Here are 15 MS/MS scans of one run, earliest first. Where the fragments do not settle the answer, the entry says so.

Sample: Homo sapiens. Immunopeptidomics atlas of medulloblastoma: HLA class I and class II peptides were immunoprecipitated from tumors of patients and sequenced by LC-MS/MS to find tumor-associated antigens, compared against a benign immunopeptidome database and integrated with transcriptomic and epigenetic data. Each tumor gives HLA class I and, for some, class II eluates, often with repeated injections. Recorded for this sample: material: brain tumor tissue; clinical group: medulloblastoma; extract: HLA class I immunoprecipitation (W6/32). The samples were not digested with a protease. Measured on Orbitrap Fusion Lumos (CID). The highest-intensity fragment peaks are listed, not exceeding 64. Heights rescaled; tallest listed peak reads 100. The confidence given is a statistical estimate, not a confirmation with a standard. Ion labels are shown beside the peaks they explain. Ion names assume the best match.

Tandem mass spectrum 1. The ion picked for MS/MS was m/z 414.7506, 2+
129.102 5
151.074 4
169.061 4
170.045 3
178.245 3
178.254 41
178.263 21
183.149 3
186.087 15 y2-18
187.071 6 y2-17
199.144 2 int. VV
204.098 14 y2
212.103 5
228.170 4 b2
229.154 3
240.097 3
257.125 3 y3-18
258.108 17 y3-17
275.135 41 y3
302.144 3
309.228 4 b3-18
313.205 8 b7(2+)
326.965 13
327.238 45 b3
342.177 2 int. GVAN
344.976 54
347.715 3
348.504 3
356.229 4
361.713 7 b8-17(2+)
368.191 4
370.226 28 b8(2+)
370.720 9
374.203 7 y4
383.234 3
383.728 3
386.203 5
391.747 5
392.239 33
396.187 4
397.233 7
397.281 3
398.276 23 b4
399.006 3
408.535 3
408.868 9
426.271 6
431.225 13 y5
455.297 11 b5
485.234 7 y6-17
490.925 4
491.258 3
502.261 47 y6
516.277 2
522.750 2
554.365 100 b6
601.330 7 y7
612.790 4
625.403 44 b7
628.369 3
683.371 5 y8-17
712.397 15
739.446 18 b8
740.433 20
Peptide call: KVVAGVANA 0.99
PTMs: none | Error: +0.2 ppm | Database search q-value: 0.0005 | Neutral mass: 827.487 Da

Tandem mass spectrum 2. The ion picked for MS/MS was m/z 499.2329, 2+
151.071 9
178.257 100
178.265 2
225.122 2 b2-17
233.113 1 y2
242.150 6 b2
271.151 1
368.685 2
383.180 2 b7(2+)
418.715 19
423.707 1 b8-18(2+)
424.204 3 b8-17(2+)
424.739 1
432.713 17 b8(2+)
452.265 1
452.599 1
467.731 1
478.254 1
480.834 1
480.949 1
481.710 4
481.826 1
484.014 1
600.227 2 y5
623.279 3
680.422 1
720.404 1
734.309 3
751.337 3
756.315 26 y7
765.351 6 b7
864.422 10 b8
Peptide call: LQGVHDDVD 0.95
PTMs: none | Error: +0.0 ppm | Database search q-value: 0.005 | Neutral mass: 996.451 Da

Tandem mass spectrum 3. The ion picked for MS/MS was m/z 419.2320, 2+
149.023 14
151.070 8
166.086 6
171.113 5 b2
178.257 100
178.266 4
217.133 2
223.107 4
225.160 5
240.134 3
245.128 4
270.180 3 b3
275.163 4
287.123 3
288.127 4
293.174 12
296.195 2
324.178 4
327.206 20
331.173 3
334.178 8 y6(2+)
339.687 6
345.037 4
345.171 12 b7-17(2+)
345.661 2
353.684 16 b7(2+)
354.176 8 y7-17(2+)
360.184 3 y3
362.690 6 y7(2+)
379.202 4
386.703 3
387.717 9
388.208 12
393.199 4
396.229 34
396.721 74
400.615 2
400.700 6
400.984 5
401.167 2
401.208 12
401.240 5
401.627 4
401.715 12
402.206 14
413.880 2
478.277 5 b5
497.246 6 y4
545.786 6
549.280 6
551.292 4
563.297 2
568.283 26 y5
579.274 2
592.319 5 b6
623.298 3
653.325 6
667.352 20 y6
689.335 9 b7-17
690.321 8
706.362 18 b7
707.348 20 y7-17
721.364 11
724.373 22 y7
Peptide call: LGVAHNNL 0.99
PTMs: none | Error: -1.2 ppm | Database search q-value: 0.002 | Neutral mass: 836.449 Da

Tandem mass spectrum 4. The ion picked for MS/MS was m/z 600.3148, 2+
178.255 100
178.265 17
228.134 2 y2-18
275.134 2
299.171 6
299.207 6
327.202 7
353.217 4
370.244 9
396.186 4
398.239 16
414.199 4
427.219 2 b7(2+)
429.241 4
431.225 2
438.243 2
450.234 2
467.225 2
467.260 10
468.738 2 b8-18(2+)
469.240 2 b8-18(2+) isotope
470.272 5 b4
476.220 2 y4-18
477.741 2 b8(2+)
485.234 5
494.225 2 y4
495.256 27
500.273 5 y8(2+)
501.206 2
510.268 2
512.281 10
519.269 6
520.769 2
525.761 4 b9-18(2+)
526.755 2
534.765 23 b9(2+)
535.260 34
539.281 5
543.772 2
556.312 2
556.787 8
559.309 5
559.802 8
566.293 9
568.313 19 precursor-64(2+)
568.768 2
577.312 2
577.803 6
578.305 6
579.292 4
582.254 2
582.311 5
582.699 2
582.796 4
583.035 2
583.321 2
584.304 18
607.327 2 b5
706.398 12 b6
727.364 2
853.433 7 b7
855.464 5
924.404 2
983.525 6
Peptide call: AELRHVM[Oxidation]TNL 0.90
PTMs: oxidation on M7 | Error: +1.8 ppm | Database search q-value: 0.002 | Neutral mass: 1198.615 Da

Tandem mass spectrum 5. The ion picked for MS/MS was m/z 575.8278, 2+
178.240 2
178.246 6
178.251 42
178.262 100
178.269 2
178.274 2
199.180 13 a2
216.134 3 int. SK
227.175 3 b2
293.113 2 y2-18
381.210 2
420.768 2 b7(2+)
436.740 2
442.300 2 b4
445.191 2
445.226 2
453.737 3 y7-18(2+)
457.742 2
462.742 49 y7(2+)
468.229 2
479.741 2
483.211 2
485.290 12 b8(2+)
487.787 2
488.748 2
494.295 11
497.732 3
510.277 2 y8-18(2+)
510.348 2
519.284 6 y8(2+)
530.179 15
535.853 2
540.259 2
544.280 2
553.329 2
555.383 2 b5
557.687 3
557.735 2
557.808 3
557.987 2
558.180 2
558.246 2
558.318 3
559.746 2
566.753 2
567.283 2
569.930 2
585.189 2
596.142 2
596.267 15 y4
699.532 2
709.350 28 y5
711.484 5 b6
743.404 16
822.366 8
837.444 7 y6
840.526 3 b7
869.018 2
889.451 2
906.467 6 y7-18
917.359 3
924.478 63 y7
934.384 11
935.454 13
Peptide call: LISKIREEY 0.80 or LLSKIREEY 0.15
Neutral mass: 1149.641 Da

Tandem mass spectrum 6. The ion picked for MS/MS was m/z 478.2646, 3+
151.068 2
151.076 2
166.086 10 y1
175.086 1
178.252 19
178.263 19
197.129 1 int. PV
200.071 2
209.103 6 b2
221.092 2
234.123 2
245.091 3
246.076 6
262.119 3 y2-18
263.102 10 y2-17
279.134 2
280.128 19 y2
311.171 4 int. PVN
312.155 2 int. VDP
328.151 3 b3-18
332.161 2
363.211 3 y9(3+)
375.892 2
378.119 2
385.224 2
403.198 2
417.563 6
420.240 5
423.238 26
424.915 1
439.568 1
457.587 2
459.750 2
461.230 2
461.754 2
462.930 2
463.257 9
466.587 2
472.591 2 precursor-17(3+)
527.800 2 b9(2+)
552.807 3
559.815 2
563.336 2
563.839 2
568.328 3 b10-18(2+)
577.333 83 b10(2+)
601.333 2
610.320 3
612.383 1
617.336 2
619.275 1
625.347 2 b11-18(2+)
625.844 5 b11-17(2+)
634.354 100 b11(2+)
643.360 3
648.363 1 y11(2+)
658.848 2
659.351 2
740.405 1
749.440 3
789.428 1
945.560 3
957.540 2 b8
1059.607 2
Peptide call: HAHKLRVDPVNF 0.99
PTMs: none | Error: -1.1 ppm | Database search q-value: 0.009 | Neutral mass: 1431.772 Da

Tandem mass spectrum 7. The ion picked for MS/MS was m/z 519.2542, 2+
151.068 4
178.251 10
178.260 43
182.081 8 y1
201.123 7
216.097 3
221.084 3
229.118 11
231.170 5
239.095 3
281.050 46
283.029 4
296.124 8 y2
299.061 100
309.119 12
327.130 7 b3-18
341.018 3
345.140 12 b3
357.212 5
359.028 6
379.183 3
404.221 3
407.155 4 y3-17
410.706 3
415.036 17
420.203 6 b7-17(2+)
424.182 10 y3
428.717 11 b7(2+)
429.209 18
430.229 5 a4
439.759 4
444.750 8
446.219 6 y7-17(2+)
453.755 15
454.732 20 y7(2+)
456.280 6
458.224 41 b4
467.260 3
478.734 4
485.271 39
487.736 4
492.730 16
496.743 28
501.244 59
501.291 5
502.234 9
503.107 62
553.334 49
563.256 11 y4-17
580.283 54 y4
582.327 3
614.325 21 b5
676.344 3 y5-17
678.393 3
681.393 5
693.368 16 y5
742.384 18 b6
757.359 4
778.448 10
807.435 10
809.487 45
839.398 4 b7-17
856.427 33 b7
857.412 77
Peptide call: [Acetyl]-SSQIRQNY 0.99
PTMs: acetylation on the N-terminus | Error: +0.1 ppm | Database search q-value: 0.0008 | Neutral mass: 1036.494 Da

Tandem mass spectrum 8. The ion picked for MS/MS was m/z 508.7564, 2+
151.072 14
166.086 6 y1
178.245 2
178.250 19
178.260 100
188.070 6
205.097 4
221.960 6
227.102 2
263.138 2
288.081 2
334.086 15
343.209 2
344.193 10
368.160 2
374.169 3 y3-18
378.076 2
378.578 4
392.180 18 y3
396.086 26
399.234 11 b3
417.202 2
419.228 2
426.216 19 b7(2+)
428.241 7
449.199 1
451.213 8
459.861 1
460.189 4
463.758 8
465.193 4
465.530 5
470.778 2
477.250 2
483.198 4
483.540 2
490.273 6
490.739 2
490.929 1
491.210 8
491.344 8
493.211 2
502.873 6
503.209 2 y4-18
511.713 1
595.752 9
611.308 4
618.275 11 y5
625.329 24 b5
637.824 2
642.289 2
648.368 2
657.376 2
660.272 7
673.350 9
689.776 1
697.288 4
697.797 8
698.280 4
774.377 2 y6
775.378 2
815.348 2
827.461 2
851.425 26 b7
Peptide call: IERPEPEF 0.98
PTMs: none | Error: +0.8 ppm | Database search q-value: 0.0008 | Neutral mass: 1015.498 Da

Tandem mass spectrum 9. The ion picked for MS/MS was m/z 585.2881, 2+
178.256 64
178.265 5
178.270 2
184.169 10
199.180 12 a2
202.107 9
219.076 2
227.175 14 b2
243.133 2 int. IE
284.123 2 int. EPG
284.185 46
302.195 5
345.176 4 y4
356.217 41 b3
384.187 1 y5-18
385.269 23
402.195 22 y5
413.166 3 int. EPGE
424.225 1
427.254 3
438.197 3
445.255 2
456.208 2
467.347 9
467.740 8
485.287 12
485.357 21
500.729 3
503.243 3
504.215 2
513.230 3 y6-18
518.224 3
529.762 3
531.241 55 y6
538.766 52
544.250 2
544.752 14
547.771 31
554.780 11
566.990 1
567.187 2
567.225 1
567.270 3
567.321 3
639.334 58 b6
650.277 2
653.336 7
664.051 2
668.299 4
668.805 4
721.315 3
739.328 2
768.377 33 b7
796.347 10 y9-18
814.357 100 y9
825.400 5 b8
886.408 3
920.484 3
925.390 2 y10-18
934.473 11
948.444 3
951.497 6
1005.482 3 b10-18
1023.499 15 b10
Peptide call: IIEPGEEGPTAG 0.99
PTMs: none | Error: +0.4 ppm | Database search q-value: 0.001 | Neutral mass: 1168.562 Da

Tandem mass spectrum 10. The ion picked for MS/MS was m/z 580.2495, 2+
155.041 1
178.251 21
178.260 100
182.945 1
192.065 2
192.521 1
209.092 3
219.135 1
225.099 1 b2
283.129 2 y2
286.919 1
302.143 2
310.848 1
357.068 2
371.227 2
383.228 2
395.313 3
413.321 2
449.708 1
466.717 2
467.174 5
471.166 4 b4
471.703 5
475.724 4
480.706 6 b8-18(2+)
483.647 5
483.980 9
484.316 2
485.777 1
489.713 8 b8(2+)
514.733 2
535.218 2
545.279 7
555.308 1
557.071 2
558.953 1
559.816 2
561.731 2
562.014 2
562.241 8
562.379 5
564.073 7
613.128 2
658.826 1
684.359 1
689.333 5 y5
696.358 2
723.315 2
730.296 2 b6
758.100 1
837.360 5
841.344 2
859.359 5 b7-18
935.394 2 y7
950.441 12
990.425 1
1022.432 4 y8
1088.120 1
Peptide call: HSMDMKFTY 0.90
PTMs: none | Error: +0.6 ppm | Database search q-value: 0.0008 | Neutral mass: 1158.484 Da

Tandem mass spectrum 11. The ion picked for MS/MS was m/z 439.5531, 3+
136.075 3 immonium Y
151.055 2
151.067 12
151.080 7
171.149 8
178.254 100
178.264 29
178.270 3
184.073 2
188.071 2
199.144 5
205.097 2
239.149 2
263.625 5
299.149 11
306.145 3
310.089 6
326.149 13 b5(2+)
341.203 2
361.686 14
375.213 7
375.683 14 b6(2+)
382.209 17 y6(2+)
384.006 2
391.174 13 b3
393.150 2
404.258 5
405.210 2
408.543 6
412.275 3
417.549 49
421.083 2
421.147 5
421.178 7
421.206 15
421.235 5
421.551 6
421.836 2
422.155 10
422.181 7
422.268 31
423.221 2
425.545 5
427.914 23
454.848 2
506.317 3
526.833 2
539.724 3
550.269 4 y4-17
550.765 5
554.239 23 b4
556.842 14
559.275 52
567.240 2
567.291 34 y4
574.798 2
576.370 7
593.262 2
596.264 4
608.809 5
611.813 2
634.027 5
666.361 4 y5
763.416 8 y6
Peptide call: RSM[Oxidation]YPVWKSF 0.90
PTMs: oxidation on M3 | Error: -0.7 ppm | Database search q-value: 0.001 | Neutral mass: 1315.637 Da

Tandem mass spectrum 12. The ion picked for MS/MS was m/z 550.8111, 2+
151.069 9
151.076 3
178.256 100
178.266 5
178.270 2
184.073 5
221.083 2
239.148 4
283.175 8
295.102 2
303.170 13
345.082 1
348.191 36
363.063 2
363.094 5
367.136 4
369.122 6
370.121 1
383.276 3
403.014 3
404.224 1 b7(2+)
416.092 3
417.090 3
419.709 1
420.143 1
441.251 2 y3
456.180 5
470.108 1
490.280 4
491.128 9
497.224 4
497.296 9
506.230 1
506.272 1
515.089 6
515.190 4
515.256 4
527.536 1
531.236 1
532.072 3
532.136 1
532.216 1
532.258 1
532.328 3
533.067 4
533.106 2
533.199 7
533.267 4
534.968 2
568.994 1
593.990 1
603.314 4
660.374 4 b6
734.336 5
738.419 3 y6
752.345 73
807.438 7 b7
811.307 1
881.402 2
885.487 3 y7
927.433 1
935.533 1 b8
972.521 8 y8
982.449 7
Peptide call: KSFPSIFKF 0.90
PTMs: none | Error: +0.9 ppm | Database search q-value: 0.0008 | Neutral mass: 1099.608 Da

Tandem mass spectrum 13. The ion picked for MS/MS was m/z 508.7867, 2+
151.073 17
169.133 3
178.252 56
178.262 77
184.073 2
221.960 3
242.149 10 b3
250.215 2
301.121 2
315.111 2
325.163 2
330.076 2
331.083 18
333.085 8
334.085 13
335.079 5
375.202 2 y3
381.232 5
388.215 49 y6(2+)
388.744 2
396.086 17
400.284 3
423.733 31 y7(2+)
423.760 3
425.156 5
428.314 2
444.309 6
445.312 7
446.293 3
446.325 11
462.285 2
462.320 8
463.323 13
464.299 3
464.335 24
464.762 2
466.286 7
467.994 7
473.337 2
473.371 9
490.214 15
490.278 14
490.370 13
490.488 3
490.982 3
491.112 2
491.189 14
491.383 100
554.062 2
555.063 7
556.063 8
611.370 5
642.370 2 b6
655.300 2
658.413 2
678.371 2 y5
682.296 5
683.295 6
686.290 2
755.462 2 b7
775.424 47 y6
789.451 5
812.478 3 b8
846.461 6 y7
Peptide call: GLAPFRLGW 0.99
PTMs: none | Error: -1.5 ppm | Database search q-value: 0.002 | Neutral mass: 1015.559 Da

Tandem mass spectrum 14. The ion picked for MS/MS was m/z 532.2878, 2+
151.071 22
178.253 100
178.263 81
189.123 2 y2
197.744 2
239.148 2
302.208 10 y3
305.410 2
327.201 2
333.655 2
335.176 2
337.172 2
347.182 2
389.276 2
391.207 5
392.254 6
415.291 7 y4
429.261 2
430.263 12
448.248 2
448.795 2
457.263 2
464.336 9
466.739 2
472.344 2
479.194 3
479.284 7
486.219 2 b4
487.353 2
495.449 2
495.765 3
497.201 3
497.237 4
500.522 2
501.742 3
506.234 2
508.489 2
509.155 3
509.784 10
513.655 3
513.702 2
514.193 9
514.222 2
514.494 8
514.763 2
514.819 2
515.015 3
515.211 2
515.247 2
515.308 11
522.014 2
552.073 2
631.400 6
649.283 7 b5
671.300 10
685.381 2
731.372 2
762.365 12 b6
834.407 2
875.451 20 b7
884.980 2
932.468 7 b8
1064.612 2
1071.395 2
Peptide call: IENEYIIGL 0.90
PTMs: none | Error: +1.2 ppm | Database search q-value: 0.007 | Neutral mass: 1062.561 Da

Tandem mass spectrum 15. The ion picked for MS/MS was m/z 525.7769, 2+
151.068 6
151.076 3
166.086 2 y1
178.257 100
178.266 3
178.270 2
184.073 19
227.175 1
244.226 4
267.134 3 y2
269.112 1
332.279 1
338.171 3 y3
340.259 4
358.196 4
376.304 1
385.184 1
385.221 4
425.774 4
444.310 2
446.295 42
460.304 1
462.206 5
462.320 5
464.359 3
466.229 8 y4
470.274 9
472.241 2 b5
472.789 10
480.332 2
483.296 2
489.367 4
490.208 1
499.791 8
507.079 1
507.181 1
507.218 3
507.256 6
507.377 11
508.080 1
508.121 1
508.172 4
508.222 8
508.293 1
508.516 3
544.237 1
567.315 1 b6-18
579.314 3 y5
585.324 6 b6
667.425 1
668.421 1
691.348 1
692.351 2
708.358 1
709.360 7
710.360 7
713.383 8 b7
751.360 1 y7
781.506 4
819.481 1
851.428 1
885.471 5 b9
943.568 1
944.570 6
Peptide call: VSIGDLQATF 0.90
PTMs: none | Error: -0.1 ppm | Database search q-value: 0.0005 | Neutral mass: 1049.539 Da